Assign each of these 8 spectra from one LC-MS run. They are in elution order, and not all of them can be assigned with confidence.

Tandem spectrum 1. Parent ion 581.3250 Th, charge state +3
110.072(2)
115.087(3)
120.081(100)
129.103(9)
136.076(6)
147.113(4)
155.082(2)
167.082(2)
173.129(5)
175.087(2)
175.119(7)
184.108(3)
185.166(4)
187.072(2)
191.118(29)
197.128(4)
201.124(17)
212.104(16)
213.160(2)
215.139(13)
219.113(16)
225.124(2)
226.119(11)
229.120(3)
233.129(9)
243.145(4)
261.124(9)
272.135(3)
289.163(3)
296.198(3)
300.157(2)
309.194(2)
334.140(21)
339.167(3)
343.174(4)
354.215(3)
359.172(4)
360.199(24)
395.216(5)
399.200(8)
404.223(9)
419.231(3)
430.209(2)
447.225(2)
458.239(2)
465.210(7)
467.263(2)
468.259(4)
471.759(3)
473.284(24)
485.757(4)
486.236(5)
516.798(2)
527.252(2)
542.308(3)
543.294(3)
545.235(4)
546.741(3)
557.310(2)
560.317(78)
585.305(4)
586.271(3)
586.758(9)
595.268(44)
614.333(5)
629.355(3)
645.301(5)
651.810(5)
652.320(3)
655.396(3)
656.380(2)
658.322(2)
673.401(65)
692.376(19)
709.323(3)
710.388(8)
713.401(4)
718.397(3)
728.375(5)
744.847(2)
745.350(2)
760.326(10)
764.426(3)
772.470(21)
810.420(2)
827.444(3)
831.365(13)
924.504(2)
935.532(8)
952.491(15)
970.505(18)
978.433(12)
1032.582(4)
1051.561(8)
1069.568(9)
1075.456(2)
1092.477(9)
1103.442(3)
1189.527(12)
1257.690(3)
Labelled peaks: y1 +R = 175.119; y2 +N = 289.163; y3 +A = 360.199; y4 +L = 473.284; y5 +S = 560.317; y6 +L = 673.401; y7 +V = 772.470; y8 +Y = 935.532; y9 +P = 1032.582; y9²⁺ = 516.798; y12 +PGA = 1257.690; y12²⁺ = 629.355; b7 = 710.388; b8²⁺ +P = 404.223; b9 +Y = 970.505; b9²⁺ = 485.757; b10 +V = 1069.568; y2-NH3 = 272.135; y3-NH3 = 343.174; y5-H2O = 542.308; y5-NH3 = 543.294; y6-H2O = 655.396; y6-NH3 = 656.380; b2-H2O = 225.124; b3-H2O = 339.167; b4-H2O = 467.263; b7-H2O = 692.376; b8-H2O²⁺ = 395.216; b9-H2O = 952.491; b10-H2O = 1051.561; b14-H2O²⁺ = 718.397; a2 = 215.139; PG internal = 155.082; LS-CO internal = 173.129; VL-CO internal = 185.166; LS internal = 201.124; VL internal = 213.160; PGA internal = 226.119; PY-CO internal = 233.129; NK internal = 243.145; PY internal = 261.124; KPGA internal = 354.215; PGAPY internal = 486.236; PGAPYV internal = 585.305; immonium Y = 136.076
Candidate sequences: {"ELNKPGAPYVLSLANR": "99%"}
Cleavages seen: 10 of 15
Precursor neutral mass: 1740.953 Da
Cleavage: one end was not made by the enzyme

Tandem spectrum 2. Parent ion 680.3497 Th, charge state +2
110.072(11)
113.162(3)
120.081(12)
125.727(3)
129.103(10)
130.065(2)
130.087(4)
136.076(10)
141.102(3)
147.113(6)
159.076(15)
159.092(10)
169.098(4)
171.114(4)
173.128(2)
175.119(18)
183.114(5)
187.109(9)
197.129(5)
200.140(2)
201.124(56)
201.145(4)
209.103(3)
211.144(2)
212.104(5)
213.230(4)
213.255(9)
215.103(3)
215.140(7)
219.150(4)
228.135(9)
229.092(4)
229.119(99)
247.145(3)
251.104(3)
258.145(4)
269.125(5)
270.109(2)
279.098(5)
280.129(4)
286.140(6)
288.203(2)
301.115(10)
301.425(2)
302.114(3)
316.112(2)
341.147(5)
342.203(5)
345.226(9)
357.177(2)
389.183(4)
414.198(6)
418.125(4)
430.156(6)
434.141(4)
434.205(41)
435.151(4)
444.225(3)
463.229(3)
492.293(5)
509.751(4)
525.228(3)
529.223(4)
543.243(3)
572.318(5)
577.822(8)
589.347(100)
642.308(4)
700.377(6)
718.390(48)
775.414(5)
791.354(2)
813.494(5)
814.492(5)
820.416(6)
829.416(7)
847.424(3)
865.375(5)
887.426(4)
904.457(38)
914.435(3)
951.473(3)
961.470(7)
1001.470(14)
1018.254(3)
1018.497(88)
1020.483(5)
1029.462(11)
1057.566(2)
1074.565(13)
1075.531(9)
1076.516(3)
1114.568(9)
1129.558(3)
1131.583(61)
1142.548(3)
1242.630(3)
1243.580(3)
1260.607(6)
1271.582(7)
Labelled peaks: y1 +R = 175.119; y2 +I = 288.203; y3 +G = 345.226; y4 +F = 492.293; y5 +P = 589.347; y6 +E = 718.390; y7 +E[Carbamidomethyl] = 904.457; y8 +N = 1018.497; y8²⁺ = 509.751; y9 +I = 1131.583; b2 +VE = 229.119; b3 +I = 342.203; b5 +NE[Carbamidomethyl] = 642.308; y5-NH3 = 572.318; y6-H2O = 700.377; y7-NH3 = 887.426; y8-NH3 = 1001.470; y9-NH3 = 1114.568; a2 = 201.124; GI internal = 171.114; IN-CO internal = 200.140; IN internal = 228.135; NE[Carbamidomethyl] internal = 301.115; E[Carbamidomethyl]E internal = 316.112; EIN internal = 357.177; INE[Carbamidomethyl] internal = 414.198; NE[Carbamidomethyl]E internal = 430.156; EINE[Carbamidomethyl] internal = 543.243; immonium F = 120.081
Candidate sequences: {"VEINE[Carbamidomethyl]EPFGIR": "75%", "something unlisted": "25%"}
Precursor neutral mass: 1358.685 Da

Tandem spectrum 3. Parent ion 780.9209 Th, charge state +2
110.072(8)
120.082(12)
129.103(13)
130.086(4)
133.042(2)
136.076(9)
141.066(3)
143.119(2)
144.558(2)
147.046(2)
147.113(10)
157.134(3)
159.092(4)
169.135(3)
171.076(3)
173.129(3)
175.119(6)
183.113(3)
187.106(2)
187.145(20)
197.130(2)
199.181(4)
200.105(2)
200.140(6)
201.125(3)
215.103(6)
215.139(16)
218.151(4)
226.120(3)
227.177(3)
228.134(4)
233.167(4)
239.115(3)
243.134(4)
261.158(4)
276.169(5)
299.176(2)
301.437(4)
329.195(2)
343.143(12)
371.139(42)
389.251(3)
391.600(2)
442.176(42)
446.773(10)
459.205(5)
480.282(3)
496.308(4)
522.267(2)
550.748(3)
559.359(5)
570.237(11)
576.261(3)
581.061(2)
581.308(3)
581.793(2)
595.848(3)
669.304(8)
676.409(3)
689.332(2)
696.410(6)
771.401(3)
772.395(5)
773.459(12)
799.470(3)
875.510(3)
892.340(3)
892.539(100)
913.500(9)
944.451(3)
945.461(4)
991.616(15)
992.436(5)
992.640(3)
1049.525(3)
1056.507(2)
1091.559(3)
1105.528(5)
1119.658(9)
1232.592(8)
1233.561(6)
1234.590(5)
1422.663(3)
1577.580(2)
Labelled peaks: y1 +R = 175.119; y2 +T = 276.169; y3 +I = 389.251; y5 +AV = 559.359; y6 +H = 696.410; y8 +PV = 892.539; y8²⁺ = 446.773; y9 +V = 991.616; y9²⁺ = 496.308; y10 +Q = 1119.658; y11²⁺ +A = 595.848; b3 +C[Carbamidomethyl]N[Ammonia-loss]L = 371.139; b4 +A = 442.176; b5 +Q = 570.237; b6 +V = 669.304; y8-NH3 = 875.510; b10-NH3 = 1056.507; a1 = 133.042; a3 = 343.143; VP-CO internal = 169.135; IT-CO internal = 187.145; VP internal = 197.130; AQ internal = 200.105; QV-CO internal = 200.140; IT internal = 215.139; QV internal = 228.134; immonium H = 110.072
Candidate sequences: {"C[Carbamidomethyl]N[Ammonia-loss]LAQVPVHAVITR": "75%", "something unlisted": "25%"}
Precursor neutral mass: 1559.827 Da

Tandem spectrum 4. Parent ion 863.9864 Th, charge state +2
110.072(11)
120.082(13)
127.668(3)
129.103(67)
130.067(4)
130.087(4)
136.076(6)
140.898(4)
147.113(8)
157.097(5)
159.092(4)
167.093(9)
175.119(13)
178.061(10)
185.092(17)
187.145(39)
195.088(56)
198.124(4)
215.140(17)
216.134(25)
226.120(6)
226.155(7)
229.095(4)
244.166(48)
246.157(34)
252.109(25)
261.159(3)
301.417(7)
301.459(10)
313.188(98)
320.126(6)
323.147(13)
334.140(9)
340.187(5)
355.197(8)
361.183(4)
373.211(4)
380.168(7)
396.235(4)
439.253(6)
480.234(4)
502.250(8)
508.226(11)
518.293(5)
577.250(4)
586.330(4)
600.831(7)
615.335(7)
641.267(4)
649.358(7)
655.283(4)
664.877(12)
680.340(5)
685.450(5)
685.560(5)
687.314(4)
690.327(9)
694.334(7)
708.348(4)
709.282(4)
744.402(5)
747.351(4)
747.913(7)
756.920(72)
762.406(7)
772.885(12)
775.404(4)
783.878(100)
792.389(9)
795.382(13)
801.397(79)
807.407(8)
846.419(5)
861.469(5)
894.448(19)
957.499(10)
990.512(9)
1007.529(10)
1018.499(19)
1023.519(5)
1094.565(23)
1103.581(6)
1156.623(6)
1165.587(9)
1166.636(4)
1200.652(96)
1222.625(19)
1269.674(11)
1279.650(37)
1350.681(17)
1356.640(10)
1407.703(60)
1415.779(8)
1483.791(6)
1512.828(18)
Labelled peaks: y1 +K = 147.113; y2 +P = 244.166; y3 +E = 373.211; y4 +E = 502.250; y5 +I = 615.335; y6 +F = 762.406; y7 +V = 861.469; y8 +E = 990.512; y10 +PI = 1200.652; y10²⁺ = 600.831; y11²⁺ +K = 664.877; y12 +S = 1415.779; y13 +P = 1512.828; y13²⁺ = 756.920; b2 +TL = 215.140; b13 = 1483.791; y1-H2O = 129.103; y1-NH3 = 130.087; y2-H2O = 226.155; y3-H2O = 355.197; y6-H2O = 744.402; y13-H2O²⁺ = 747.913; a2 = 187.145; PSK internal = 313.188; PIE internal = 340.187; PIEV internal = 439.253; immonium F = 120.082
Candidate sequences: {"TLPSKPIEVFIEEPK": "99%"}
Cleavages seen: 12 of 14
Precursor neutral mass: 1725.958 Da
Cleavage: one end was not made by the enzyme

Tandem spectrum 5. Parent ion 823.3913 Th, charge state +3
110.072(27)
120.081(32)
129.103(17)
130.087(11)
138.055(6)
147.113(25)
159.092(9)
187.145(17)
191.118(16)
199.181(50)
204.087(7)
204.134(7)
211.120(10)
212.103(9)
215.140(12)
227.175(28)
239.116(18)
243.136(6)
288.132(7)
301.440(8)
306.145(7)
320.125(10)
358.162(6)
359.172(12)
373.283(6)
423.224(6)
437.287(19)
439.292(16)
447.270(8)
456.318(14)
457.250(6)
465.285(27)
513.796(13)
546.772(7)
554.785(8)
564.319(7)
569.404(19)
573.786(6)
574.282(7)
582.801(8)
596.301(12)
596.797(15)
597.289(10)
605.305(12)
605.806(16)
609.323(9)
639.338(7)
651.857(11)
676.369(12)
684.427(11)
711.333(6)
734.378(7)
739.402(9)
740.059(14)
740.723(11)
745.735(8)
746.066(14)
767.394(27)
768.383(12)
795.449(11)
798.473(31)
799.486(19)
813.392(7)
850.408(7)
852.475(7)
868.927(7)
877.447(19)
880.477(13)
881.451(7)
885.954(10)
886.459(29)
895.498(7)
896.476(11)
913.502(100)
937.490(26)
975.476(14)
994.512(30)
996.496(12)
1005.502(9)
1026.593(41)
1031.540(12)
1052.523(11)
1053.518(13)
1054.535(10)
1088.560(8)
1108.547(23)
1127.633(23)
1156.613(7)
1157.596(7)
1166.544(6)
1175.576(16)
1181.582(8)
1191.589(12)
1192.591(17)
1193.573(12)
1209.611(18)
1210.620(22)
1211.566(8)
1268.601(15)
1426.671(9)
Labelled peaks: y1 +K = 147.113; y8 = 937.490; y9 +G = 994.512; y10 +N = 1108.547; y10²⁺ = 554.785; y11 +T = 1209.611; y11²⁺ = 605.305; y1-NH3 = 130.087; y11-H2O = 1191.589; y11-NH3 = 1192.591; y11-H2O²⁺ = 596.301; y11-NH3²⁺ = 596.797; immonium H = 110.072; y11²⁺ M+1 = 605.806; y11 M+1 = 1210.620
Candidate sequences: {"KSDYPNGSVN[Deamidated]GHTNGVM[Oxidation]SSEKIK selected as M+2": "30%", "KSDYPN[Deamidated]GSVNGHTNGVM[Oxidation]SSEKIK selected as M+2": "15%", "something unlisted": "55%"}
Precursor neutral mass: 2467.152 Da (M+2 peak)

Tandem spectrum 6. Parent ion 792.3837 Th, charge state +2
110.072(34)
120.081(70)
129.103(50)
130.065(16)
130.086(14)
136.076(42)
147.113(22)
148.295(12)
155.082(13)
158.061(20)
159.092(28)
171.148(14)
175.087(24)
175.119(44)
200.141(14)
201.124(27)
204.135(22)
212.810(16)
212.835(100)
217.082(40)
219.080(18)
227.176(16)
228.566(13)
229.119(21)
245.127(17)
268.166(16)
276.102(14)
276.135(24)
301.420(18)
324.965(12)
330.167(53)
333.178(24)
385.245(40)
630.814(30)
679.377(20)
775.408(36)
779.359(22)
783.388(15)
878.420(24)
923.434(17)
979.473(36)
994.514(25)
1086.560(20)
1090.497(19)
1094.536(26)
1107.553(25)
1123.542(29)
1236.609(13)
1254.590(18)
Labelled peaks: y1 +K = 147.113; y2 +G = 204.135; y3 +E = 333.178; y6 +DLW[Dioxidation] = 779.359; y7 +V = 878.420; y8 +T = 979.473; y10 +FQ = 1254.590; b2 +TD = 217.082; b3 +I = 330.167; y1-H2O = 129.103; y1-NH3 = 130.086; y9-NH3 = 1090.497; y10-H2O = 1236.609; p-H2O²⁺ = 783.388; immonium F = 120.081; immonium W = 159.092
Candidate sequences: {"TDIFQTVDLW[Dioxidation]EGK": "85%", "something unlisted": "15%"}
Cleavages seen: 8 of 12
Precursor neutral mass: 1582.753 Da

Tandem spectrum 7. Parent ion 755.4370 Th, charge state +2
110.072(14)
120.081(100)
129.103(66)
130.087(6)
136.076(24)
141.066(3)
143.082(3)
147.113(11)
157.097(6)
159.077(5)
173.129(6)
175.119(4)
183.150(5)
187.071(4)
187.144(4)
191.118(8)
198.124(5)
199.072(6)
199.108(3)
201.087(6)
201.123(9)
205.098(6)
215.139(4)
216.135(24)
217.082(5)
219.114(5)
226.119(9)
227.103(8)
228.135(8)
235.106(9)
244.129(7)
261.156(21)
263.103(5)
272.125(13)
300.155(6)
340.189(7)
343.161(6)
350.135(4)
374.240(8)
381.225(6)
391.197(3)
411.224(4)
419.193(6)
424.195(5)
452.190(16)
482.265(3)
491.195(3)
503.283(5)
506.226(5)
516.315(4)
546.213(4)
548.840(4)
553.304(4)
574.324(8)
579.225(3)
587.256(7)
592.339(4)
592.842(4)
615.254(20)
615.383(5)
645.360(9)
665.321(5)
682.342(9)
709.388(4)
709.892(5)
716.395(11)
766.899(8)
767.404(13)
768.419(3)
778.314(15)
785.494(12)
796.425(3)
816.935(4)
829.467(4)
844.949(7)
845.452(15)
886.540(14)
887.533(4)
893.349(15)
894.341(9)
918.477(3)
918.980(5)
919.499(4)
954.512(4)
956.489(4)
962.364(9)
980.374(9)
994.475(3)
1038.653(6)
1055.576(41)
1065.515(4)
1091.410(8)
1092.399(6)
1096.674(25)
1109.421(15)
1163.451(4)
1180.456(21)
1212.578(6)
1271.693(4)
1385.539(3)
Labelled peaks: y1 +K = 147.113; y5 = 516.315; y6 +V = 615.383; y8 +GI = 785.494; y9 +T = 886.540; y11 +PL = 1096.674; y11²⁺ = 548.840; b2 +AD = 187.071; b3 +I = 300.155; y1-H2O = 129.103; y1-NH3 = 130.087; y2-NH3 = 201.123; a2 = 159.077
Candidate sequences: {"ADINPLTGIVLQGAK": "90%"}
Cleavages seen: 8 of 14
Precursor neutral mass: 1508.859 Da
Cleavage: one end was not made by the enzyme

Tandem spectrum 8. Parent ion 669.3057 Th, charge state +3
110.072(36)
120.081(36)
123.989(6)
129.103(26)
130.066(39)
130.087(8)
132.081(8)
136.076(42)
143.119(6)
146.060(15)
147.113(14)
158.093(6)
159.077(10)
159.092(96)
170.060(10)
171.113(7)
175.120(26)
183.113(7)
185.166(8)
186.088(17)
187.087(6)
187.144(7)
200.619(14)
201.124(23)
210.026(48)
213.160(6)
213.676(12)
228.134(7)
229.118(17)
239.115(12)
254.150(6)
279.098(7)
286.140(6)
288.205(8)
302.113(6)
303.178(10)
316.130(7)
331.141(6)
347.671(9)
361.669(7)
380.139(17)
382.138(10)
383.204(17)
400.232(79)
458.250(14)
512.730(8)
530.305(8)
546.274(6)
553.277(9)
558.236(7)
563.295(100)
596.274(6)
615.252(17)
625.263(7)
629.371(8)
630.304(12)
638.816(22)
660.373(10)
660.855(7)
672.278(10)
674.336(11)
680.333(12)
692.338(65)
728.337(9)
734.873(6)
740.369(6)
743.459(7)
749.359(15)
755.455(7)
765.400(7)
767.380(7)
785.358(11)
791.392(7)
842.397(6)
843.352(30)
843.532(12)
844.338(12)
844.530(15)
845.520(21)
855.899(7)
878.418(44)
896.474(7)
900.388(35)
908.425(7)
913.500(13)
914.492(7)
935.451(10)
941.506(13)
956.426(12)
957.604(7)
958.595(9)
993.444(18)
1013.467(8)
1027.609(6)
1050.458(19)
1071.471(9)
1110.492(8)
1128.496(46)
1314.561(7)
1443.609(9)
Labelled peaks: y1 +R = 175.120; y3 +GA = 303.178; y4 +P = 400.232; y4²⁺ = 200.619; y5 +Y = 563.295; y6 +E = 692.338; y7 +W = 878.418; y8 +D = 993.444; y14²⁺ = 855.899; b2 +TH = 239.115; b5 +GFD[Carbamidomethyl] = 615.252; b6 +G = 672.278; b7 +L = 785.358; b8 +D = 900.388; b9 +L = 1013.467; b10 +D = 1128.496; b12 +WE = 1443.609; y1-NH3 = 158.093; y4-NH3 = 383.204; y5-NH3 = 546.274; b10-H2O = 1110.492; GL-CO internal = 143.119; GL internal = 171.113; LD-CO internal = 201.124; LD internal = 229.118; GLD internal = 286.140; DW internal = 302.113; WE internal = 316.130; immonium H = 110.072; immonium F = 120.081; immonium Y = 136.076; immonium W = 159.092
Candidate sequences: {"THGFD[Carbamidomethyl]GLDLDWEYPGAR": "40%", "THGFDGLD[Carbamidomethyl]LDWEYPGAR": "30%", "something unlisted": "30%"}
Precursor neutral mass: 2004.895 Da

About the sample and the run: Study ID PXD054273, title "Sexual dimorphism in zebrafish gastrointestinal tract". In terms of species, the sample is from Danio rerio. Sample details: material: gastrointestinal tract. Proteins were proteolysed with trypsin. The instrument in this experiment was Q Exactive HF; ions were fragmented by HCD.